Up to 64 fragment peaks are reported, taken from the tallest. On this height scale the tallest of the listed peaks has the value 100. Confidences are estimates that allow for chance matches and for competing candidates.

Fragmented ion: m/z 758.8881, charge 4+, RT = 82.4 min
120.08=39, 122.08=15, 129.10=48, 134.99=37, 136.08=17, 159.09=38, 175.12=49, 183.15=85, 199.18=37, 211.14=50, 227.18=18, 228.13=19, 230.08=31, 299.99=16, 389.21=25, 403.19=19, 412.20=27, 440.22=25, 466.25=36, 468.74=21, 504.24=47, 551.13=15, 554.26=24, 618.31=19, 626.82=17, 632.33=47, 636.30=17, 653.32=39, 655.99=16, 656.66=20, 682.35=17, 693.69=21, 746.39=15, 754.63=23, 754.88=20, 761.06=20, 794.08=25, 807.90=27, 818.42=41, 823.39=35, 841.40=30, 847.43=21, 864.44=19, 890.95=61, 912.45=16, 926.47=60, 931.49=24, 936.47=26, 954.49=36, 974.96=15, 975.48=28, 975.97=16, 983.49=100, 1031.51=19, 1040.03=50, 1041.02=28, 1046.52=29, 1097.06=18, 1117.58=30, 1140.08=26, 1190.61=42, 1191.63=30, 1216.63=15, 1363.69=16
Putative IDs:
- PLNDNVTSLLNASSDKFVADLWKDVDR | 99%
PTMs: none
Calculated monoisotopic mass: 3031.5251 Da
Precursor mass error: -0.6 ppm
Backbone bonds with an ion: 22 of 26
Neutral mass: 3031.523 Da
Order not shown by the fragments: P1-L2, N3-D4, S14-D15, V25-D26
Fragment matches:
175.12	y1
389.21	y3
504.24	y4
632.33	y5
818.42	y6
931.49	y7
466.25	y7^2
1046.52	y8
1117.58	y9
1216.63	y10
1363.69	y11
682.35	y11^2
746.39	y12^2
847.43	y14^2
890.95	y15^2
926.47	y16^2
983.49	y17^2
655.99	y17^3
1040.03	y18^2
693.69	y18^3
1140.08	y20^2
1190.61	y21^2
794.08	y21^3
211.14	b2
440.22	b4
554.26	b5
653.32	b6
841.40	b8
954.49	b9
974.96	y17-NH3^2
1031.51	y18-NH3^2
636.30	b6-NH3
823.39	b8-H2O
936.47	b9-H2O
183.15	a2
754.63	p-NH3^4
199.18	internal LL-CO
227.18	internal LL
228.13	internal LN
230.08	internal ND
120.08	imm F
159.09	imm W
754.88	p-NH3^4 M+1

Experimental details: Organism(s): Homo sapiens. Recorded for this sample: run type: fraction series; material: ureter tissue; clinical group: healthy; extract: whole tissue protein extract, OFFGel isoelectric focusing prefractionation, tryptic digest; method: Q Exactive, 120 min reversed-phase gradient, DDA; fraction: OFFGel fraction 11. Dissociation method: HCD.